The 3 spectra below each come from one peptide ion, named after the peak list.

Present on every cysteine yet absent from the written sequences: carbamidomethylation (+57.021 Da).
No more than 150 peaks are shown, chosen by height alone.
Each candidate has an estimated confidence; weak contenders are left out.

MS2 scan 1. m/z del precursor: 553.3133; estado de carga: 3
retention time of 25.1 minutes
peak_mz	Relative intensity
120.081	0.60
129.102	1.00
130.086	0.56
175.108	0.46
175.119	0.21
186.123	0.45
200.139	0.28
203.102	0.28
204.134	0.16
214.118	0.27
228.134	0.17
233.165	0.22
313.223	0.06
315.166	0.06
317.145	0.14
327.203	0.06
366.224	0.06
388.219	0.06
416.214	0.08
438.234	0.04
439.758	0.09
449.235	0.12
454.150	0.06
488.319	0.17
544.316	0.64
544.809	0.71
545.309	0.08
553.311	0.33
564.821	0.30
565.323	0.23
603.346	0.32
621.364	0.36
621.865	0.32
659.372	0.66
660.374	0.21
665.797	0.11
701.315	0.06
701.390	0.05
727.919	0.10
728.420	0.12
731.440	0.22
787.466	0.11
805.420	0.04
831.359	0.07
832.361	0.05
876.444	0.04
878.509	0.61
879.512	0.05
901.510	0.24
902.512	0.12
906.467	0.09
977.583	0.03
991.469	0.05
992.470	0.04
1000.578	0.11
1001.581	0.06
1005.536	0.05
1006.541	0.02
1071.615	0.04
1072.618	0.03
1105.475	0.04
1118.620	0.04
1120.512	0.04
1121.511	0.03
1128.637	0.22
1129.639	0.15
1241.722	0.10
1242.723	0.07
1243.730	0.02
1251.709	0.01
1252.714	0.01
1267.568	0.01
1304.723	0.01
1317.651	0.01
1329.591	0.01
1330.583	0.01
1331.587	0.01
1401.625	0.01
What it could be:
#1 KQPSVLVTFPKEER (90%)
Modified residues: none
Share of listed intensity explained: 13%
From protein: Ankyrin repeat domain-containing protein 17 (ANKRD17, O75179)
Protein positions: 1651-1664
Order not fixed by the main ion series: K1-Q2, S4-V5, P10-E13
Labelled peaks:
175.12	y_1+
805.42	y_6+
906.47	y_7+
1005.54	y_8+
1118.62	y_9+
1304.72	y_11+
701.39	y_12++
327.20	b_6++
1000.58	b_9+
120.08	b_2-H2O++
553.31	p+++
1001.58	b_9+ M+1
1006.54	y_8+ M+1
Further peaks fit a co-eluting peptide: TTNVLGAVNKPLSSAGK (3+, m/z 552.98): b_2+ 203.10, y_2+ 204.13, b_3+ 317.15, b_4+ 416.21, y_5+ 449.24, y_7+ 659.37, y_8+ 787.47, y_9+ 901.51, y_11+ 1071.62, y_12+ 1128.64, y_13+ 1241.72

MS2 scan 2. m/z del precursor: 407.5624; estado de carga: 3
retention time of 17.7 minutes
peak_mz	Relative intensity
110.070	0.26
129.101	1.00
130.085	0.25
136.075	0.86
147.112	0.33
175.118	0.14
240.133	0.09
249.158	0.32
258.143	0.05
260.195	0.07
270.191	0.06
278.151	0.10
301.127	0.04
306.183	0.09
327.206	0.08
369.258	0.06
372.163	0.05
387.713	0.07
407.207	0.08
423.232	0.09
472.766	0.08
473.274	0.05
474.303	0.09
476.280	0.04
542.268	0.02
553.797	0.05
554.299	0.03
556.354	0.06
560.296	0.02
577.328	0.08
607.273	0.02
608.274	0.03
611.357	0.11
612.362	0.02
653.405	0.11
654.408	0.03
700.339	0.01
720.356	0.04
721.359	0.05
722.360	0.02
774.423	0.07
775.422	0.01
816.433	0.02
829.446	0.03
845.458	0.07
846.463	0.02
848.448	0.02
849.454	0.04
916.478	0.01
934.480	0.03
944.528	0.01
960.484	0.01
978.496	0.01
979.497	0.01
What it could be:
#1 YIVAYHAAGKK (99%)
Modified residues: none
Share of listed intensity explained: 71%
From protein: Pseudouridylate synthase 7 homolog (PUS7, Q96PZ0)
Protein positions: 230-240
Order not fixed by the main ion series: Y1-I2, A7-K10
Labelled peaks:
147.11	y_1+
474.30	y_5+
611.36	y_6+
306.18	y_6++
774.42	y_7+
387.71	y_7++
845.46	y_8+
423.23	y_8++
944.53	y_9+
472.77	y_9++
129.10	y_1-H2O+
130.09	y_1-NH3+
249.16	a_2+
301.13	int YH
372.16	int AYH
110.07	imm. H
136.08	imm. Y
612.36	y_6+ M+1
775.42	y_7+ M+1
846.46	y_8+ M+1

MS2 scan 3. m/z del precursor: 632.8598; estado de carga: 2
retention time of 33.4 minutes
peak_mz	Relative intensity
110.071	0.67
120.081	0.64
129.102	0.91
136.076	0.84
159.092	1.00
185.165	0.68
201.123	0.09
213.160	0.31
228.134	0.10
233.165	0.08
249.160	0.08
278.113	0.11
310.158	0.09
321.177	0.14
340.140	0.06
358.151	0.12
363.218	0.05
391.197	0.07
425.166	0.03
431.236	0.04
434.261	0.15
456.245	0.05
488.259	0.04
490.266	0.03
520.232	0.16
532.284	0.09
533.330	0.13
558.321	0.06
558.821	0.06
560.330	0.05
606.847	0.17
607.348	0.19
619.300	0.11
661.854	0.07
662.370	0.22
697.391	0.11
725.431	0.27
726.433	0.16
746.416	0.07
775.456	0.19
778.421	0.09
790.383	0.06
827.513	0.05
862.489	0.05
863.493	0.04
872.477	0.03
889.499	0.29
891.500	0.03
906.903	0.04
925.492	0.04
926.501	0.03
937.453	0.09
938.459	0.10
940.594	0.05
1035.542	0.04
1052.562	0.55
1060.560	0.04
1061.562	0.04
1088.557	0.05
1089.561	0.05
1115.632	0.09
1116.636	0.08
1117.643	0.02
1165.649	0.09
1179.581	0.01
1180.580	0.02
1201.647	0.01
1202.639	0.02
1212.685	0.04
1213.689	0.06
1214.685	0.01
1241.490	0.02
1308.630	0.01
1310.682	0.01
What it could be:
#1 VLYNLEVLSSK (99%)
Modified residues: none
Share of listed intensity explained: 44%
From protein: Ubiquitin carboxyl-terminal hydrolase 24 (USP24, Q9UPU5)
Protein positions: 1174-1184
Order not fixed by the main ion series: S9-K11
Labelled peaks:
321.18	y_3+
434.26	y_4+
533.33	y_5+
662.37	y_6+
775.46	y_7+
889.50	y_8+
1052.56	y_9+
1165.65	y_10+
213.16	b_2+
490.27	b_4+
129.10	y_1-H2O+
872.48	y_8-NH3+
1035.54	y_9-NH3+
185.17	a_2+
391.20	int LYN
456.25	int NLEV
136.08	imm. Y

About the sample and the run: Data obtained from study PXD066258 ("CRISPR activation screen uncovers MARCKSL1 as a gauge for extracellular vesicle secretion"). Organism: Homo sapiens. Enzyme used for proteolysis: trypsin. Fragmentation = HCD.